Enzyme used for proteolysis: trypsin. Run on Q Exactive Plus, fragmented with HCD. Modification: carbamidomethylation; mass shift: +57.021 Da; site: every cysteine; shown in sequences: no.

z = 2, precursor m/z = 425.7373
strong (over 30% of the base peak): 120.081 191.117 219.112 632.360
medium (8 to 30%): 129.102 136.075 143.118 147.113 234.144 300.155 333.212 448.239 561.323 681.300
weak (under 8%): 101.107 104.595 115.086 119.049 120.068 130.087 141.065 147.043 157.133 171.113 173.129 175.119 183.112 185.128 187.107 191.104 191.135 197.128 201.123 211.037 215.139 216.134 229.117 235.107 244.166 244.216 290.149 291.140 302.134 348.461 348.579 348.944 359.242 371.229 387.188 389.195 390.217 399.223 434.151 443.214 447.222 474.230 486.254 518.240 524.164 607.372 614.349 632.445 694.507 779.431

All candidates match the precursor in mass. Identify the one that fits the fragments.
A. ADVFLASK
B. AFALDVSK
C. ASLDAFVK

B = AFALDVSK.

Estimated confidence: 0.99
Peak labels:
mz,ion
101.107,imm(K)
120.081,imm(F)
129.102,y1-H2O
130.087,y1-NH3
147.113,y1
157.133,internal-AL-CO
185.128,internal-AL
187.107,internal-VS
191.117,a2
201.123,internal-LD-CO
216.134,y2-H2O
219.112,b2
229.117,internal-LD
234.144,y2
290.149,b3
300.155,internal-ALD
302.134,internal-DVS
333.212,y3
390.217,y7^2+
399.223,internal-ALDV
447.222,internal-FALD
448.239,y4
561.323,y5
614.349,y6-H2O
632.360,y6
779.431,y7